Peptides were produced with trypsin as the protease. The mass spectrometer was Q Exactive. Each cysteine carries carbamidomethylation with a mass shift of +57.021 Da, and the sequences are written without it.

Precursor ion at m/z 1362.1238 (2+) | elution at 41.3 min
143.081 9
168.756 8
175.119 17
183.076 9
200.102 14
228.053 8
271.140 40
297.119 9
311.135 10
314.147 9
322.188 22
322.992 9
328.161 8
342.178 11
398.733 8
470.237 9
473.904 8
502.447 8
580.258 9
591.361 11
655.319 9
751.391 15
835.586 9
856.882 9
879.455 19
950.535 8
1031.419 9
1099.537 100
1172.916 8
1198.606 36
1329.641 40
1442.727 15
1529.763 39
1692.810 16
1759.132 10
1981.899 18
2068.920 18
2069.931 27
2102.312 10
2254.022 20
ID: AAQAQGQSCEYSLMVGYQCGLVFR, probability 0.99
Modifications: only the fixed ones | Chemical formula: C116H179N33O37S3 | Monoisotopic mass: 2722.2302 Da | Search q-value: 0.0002 | Stretches of unproven order: G6-Q7, C9-E10, G16-Y17, G20-V22
Assignments:
  143.081 b2
  175.119 y1
  200.102 int(AQ)
  271.140 b3
  314.147 int(QGQ)
  322.188 y2
  328.161 int(QAQ)
  342.178 b4
  470.237 b5
  591.361 y5
  655.319 b7
  751.391 y6
  879.455 y7
  1031.419 b10
  1099.537 y9
  1198.606 y10
  1329.641 y11
  1442.727 y12
  1529.763 y13
  1692.810 y14
  1981.899 y16
  2068.920 y17
  2069.931 y17 M+1
  2254.022 y19